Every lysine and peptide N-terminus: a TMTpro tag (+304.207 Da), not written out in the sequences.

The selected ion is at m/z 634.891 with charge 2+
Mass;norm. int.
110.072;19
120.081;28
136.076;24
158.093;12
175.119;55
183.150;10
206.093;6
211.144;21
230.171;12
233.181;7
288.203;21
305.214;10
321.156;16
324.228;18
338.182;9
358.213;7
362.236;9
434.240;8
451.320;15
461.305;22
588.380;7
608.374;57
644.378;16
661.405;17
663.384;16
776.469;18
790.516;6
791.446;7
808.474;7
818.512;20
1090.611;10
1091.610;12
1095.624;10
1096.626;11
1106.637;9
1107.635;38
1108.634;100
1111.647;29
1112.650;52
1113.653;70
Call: GVFPLLYR
Reliability: 0.99
Formula: C56[13C]7H98N12[15N]2O13
Matched intensity: 42%
Bond coverage: 6 of 7
Protein: Pyruvate kinase PKLR (Pklr, P53657)
Organism: Mus musculus
Neutral mass: 1267.767 Da
Interpreted peaks: b3 at 608.37, y1 at 175.12, immonium F at 120.08, immonium Y at 136.08, b2 at 461.31, b5 at 818.51, int PLL at 324.23, y5 at 661.41, y5-NH3 at 644.38, y2-NH3 at 321.16, y1-NH3 at 158.09, tag ion at 305.21, b1 at 362.24, y2 at 338.18, y3-NH3 at 434.24, y6-NH3 at 791.45, y6 at 808.47, int FPL at 358.21, a5 at 790.52

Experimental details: The sample derives from Mus musculus. Peptides were generated by digestion with trypsin. How were the spectra acquired? On Orbitrap Exploris 480, using HCD.